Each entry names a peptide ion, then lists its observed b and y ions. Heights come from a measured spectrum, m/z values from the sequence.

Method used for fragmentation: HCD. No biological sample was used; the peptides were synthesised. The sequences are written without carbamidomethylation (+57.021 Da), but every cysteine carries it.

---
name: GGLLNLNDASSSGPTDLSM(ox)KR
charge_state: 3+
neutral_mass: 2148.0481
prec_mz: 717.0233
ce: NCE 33
productMz: [175.119,228.134,455.261,510.761,537.281,554.277,597.793,641.309,650.365,676.827,734.341,765.392,791.362,847.904,963.493,1020.514,1107.546,1194.578,1281.610]
rel: [480,345,260,255,241,220,199,560,291,431,452,273,999,901,397,493,311,400,219]
assignment: ["y1","b3","b5","y9 2+","y4","y10 2+","y11 2+","y12 2+","y5","y13 2+","y14 2+","y6","y15 2+","y16 2+","y8","y9","y10","y11","y12"]

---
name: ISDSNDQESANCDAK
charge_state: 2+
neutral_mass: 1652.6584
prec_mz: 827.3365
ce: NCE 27
productMz: [147.113,201.123,218.150,316.150,333.177,403.182,493.208,511.714,517.225,569.227,607.250,626.249,632.252,669.765,678.288,727.278,760.311,765.320,770.794,889.353,894.362,976.385,1022.421,1047.422,1137.448,1161.465,1251.491,1321.496,1338.523,1436.523,1453.550,1507.560,1540.582]
rel: [122,136,213,136,157,104,245,12,94,29,453,40,237,109,349,142,95,999,284,166,666,35,419,53,379,44,208,50,160,58,115,9,61]
assignment: ["y1","b2","y2","b3","y3","b4","y4","y9 2+","b5","y10 2+","y5","y11 2+","b6","y12 2+","y6","y13 2+","b7","y7","y14 2+","b8","y8","b9","y9","b10","y10","b11","y11","b12","y12","b13","y13","b14","y14"]

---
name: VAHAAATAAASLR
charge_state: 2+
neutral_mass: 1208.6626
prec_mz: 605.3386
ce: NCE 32
productMz: [171.113,175.119,288.203,308.172,375.235,379.209,446.272,450.246,517.309,520.286,521.283,555.804,588.346,622.331,689.394,693.368,760.431,764.405,831.468,835.442,902.505,922.474,1039.564]
rel: [20,77,11,622,21,249,34,146,83,934,84,154,138,15,284,15,453,14,999,12,971,25,68]
assignment: ["b2","y1","y2","b3","y3","b4","y4","b5","y5","y11 2+","b6","y12 2+","y6","b7","y7","b8","y8","b9","y9","b10","y10","b11","y11"]

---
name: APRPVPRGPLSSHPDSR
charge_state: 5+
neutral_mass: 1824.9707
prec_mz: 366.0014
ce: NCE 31
productMz: [163.103,169.097,175.119,211.629,237.619,262.151,277.836,306.148,325.198,332.502,349.664,377.178,387.740,393.180,416.251,435.893,449.723,468.916,474.231,501.267,521.319,564.835,608.352,611.290,653.337,698.322,785.354]
rel: [21,19,119,14,500,999,9,48,61,8,9,269,30,50,78,76,14,9,666,26,53,93,26,29,20,18,24]
assignment: ["b3 2+","b2","y1","b4 2+","y4 2+","y2","b8 3+","y5 2+","b3","y9 3+","y6 2+","y3","b7 2+","y7 2+","b8 2+","y12 3+","y8 2+","y13 3+","y4","y14 3+","b5","b11 2+","b12 2+","y5","y12 2+","y6","y7"]

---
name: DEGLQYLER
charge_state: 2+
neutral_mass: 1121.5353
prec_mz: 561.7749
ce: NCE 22
productMz: [175.119,245.077,302.098,304.162,354.687,411.229,415.182,417.246,439.740,504.261,543.241,580.309,706.304,708.367,819.388,821.452,878.473,948.431]
rel: [112,621,626,156,52,23,291,204,99,43,118,609,53,999,36,127,949,18]
assignment: ["y1","b2","b3","y2","y5 2+","y6 2+","b4","y3","y7 2+","y8 2+","b5","y4","b6","y5","b7","y6","y7","b8"]

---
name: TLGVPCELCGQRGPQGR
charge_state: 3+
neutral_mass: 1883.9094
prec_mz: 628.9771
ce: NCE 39
productMz: [175.119,215.139,232.140,272.160,428.231,457.252,508.246,514.273,564.788,629.309,709.325,757.851,807.385,835.896,892.438]
rel: [275,450,46,464,19,69,38,130,110,261,181,999,36,311,30]
assignment: ["y1","b2","y2","b3","y8 2+","y4","y9 2+","y5","y10 2+","y11 2+","y12 2+","y13 2+","y14 2+","y15 2+","y16 2+"]

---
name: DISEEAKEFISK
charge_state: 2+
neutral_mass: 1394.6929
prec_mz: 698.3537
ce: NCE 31
productMz: [147.113,229.118,234.145,316.150,347.229,445.193,476.261,494.297,540.782,574.235,584.298,623.340,640.840,645.273,751.435,773.368,822.472,902.410,951.515,1049.479,1080.557,1162.563,1167.589]
rel: [311,461,695,158,120,36,76,125,71,71,999,145,175,67,149,36,314,152,261,121,135,75,495]
assignment: ["y1","b2","y2","b3","y3","b4","y8 2+","y4","y9 2+","b5","y10 2+","y5","y11 2+","b6","y6","b7","y7","b8","y8","b9","y9","b10","y10"]